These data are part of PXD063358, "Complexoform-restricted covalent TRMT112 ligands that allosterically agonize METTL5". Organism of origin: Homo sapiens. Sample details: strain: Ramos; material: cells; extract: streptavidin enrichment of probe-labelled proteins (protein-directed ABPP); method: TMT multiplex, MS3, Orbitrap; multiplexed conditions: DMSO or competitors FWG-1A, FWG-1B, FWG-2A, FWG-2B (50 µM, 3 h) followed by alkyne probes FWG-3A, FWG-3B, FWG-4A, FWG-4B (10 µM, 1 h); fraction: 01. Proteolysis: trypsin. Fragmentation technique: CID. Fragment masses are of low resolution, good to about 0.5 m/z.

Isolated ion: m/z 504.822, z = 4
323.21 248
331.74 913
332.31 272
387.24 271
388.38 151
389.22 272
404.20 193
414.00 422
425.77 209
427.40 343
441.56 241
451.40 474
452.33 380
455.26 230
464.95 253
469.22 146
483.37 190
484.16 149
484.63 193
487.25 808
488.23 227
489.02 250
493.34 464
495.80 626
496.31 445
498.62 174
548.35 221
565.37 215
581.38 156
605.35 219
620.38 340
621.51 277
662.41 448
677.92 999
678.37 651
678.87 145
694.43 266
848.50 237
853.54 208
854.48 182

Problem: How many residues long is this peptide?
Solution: 9 residues.

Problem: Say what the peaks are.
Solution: y(1)+ (451.40); y(2)+ (565.37); y(3)+ (662.41); y(3)++ (331.74); y(4)++ (389.22); y(5)++ (605.35); b(2)+ (581.38); b(3)+ (694.43); b(5)++ (620.38); b(6)++ (677.92); y(2)-NH3+ (548.35); b(4)++ or y(5)+++ (404.20)

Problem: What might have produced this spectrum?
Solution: [TMTpro]-YLILK[TMTpro]DPNK[TMTpro] [99%]

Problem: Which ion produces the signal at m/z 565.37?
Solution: The signal at m/z 565.37 corresponds to y(2)+, namely the last 2 residues (NK), charge 1+.